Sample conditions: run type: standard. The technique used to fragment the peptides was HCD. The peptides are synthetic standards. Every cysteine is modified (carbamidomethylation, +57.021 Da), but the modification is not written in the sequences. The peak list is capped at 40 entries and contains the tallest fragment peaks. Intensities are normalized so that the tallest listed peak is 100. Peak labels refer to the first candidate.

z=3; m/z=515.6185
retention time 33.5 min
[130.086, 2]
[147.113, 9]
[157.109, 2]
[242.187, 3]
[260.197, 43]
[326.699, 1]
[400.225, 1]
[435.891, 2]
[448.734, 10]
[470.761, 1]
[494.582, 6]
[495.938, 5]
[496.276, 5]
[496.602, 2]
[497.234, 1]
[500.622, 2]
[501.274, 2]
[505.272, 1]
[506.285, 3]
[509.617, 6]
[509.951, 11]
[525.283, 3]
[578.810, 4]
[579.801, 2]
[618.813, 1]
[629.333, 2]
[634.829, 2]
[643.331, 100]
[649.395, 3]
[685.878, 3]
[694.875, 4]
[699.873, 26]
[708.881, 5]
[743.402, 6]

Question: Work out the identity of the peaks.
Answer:
y1 +K 147.113
y2 +L 260.197
y5 +LFE 649.395
y8 2+ +RED 525.283
y11 2+ +PLE 694.875
b5 2+ 326.699
b7 2+ +ED 448.734
b8 2+ +L 505.272
b9 2+ +F 578.810
b10 2+ +E 643.331
b11 2+ +L 699.873
y1-NH3 130.086
y2-H2O 242.187
prec-H2O 3+ 509.617
prec-H2O 3+ 13C 509.951

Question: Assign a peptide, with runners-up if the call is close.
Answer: RPLEREDLFELK (99%)

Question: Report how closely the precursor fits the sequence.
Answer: m/z (calc) = 515.6192; error = -1.4 ppm.

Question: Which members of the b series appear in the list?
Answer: b5, b7, b8, b9, b10 and b11.

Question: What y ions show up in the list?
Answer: y1, y2, y5, y8 and y11.